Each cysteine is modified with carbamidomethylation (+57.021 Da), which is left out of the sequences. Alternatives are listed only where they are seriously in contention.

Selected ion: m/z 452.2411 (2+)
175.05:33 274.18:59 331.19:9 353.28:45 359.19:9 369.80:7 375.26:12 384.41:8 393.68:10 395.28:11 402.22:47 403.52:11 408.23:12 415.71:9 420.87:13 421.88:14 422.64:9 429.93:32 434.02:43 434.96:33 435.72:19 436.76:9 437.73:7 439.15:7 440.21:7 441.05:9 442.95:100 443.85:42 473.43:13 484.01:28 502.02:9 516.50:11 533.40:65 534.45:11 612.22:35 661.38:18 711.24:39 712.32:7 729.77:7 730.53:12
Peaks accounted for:
mz,ion
175.05,y1 +R
274.18,y2 +V
402.22,y3 +Q
533.40,y4 +M
661.38,y5 +Q
331.19,y5++
442.95,precursor-H2O++
534.45,y4 13C
Leading candidate: ELQMQVR
Conf.: 0.99
Molecular formula: C37H66N12O12S
Mass error: +3.6 ppm
Intensity explained: 39%
Bonds covered: 5 of 6
Residues the ladder does not order: E1-L2

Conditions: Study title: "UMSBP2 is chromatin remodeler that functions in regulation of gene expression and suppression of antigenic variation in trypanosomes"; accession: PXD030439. Origin (species): Trypanosoma brucei. The study examines whether the Trypanosoma brucei zinc-finger protein UMSBP2 acts as a chromatin remodeler. Proteins binding UMSBP2 were captured from cell lysate on an affinity column carrying UMSBP2, eluted with high salt, separated by SDS-PAGE, and gel bands were identified by LC-MS/MS. Experimental condition: material: cell lysate; treatment: affinity pull-down with TbUMSBP2 bait; extract: high-salt eluate, SDS-PAGE gel band, tryptic digest. Proteolysis: trypsin. Which instrument and fragmentation? LTQ Orbitrap and CID. Low-resolution MS/MS; allow 0.5 m/z on fragment masses.